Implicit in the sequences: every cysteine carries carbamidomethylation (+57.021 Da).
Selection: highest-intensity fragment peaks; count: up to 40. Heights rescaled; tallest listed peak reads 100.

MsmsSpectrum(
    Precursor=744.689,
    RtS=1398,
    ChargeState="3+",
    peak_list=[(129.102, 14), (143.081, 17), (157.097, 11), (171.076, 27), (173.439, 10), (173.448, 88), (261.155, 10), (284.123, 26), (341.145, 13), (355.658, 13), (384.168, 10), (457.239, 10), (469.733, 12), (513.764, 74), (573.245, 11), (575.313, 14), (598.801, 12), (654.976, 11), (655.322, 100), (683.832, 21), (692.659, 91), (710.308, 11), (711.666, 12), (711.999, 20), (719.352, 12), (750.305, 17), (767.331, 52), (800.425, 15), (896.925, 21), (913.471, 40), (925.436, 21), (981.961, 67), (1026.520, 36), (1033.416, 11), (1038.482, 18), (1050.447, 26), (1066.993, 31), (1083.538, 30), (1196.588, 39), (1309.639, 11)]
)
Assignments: y3 at 261.16, y6 at 575.31, y9 at 800.43, y10 at 913.47, y10++ at 457.24, y11 at 1026.52, y11++ at 513.76, y12 at 1083.54, y13 at 1196.59, y13++ at 598.80, y14 at 1309.64, y14++ at 655.32, y15++ at 683.83, y16++ at 719.35, y20++ at 896.93, y21++ at 925.44, y22++ at 981.96, y22+++ at 654.98, y23++ at 1038.48, y23+++ at 692.66, y24++ at 1066.99, y24+++ at 711.67, b2 at 157.10, a2 at 129.10, int. GP[+15.9949]-CO at 143.08, int. GP[+15.9949] at 171.08, int. GP[+15.9949]P[+15.9949] at 284.12, int. GP[+15.9949]P[+15.9949]G at 341.15, y24+++ iso1 at 712.00
Top hit: VGP[+15.9949]P[+15.9949]GPSGNAGP[+15.9949]P[+15.9949]GP[+15.9949]P[+15.9949]GPAGKEGGK, probable
Modified residues: oxidation on P3, oxidation on P4, oxidation on P12, oxidation on P13, oxidation on P15 and oxidation on P16 | Calculated mass: 2231.0455 Da | Share of listed intensity explained: 76% | Source protein: Collagen alpha-1(I) chain (COL1A1, P02452) | Protein positions: 883-907 | Species: Homo sapiens

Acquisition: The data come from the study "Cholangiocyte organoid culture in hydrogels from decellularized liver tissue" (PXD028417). Biological source: Homo sapiens. Experimental condition: run type: medium control; material: liver extracellular matrix hydrogel without cells; medium: human liver extracellular matrix hydrogel. Digestion enzyme: trypsin. MS/MS on Orbitrap Fusion, fragmentation by HCD.